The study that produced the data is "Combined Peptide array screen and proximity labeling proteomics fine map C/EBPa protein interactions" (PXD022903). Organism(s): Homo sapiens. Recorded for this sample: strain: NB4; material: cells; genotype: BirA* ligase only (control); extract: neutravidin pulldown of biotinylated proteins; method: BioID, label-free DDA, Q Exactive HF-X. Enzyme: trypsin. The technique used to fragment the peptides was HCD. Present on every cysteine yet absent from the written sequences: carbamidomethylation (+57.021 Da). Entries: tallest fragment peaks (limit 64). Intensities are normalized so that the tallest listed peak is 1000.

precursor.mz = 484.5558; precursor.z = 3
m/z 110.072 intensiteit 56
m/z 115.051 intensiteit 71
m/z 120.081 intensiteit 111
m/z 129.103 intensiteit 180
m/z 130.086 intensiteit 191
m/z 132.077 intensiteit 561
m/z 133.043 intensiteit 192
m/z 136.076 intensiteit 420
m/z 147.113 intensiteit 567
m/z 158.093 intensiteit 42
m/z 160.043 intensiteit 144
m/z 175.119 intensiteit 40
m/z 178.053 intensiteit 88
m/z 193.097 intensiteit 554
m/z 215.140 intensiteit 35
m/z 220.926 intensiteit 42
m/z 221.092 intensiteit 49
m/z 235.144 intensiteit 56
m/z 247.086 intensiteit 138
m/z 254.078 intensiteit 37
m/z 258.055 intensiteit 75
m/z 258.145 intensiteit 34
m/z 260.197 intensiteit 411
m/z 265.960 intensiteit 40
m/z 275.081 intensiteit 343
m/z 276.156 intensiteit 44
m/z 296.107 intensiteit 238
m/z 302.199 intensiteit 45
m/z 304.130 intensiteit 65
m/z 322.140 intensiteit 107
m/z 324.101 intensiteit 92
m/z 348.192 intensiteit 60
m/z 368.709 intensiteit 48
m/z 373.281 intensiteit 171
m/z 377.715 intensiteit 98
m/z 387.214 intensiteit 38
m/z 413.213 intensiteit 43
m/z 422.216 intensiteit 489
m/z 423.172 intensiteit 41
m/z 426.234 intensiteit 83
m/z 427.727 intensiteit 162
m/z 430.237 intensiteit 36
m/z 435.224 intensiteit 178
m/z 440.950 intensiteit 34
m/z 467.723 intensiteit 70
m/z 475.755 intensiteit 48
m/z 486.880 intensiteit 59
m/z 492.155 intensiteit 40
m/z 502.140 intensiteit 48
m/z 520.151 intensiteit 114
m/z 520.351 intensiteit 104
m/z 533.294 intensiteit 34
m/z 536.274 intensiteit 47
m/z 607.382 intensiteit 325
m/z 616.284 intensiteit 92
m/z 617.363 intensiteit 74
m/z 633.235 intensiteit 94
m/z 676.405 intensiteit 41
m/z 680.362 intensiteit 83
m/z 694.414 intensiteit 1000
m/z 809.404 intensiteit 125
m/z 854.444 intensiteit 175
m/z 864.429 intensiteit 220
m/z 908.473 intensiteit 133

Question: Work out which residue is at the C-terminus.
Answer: The residue is lysine (K).

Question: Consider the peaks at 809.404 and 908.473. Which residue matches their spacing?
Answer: Taking the difference yields 99.069, in agreement with valine (V), residue mass 99.068.

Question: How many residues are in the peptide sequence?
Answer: 11 residues long.

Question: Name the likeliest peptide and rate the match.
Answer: GYCYVEFKEEK
Chance of being right: 0.99
Could also be: n/a

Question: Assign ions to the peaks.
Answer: 120.081 Imm-F; 129.103 y1-H2O; 130.086 y1-NH3; 133.043 Imm-C(cam); 136.076 Imm-Y; 147.113 y1; 193.097 a2; 221.092 b2; 258.145 y2-H2O; 276.156 y2; 423.172 CYV internal; 533.294 y4; 536.274 y8++; 616.284 y9++; 680.362 y5; 809.404 y6; 908.473 y7
Likely co-fragmented peptide: NCSSFLIK, 2+, precursor 484.75. Ions: 260.197 y2; 275.081 b2; 373.281 y3; 520.351 y4; 607.382 y5; 694.414 y6; 854.444 y7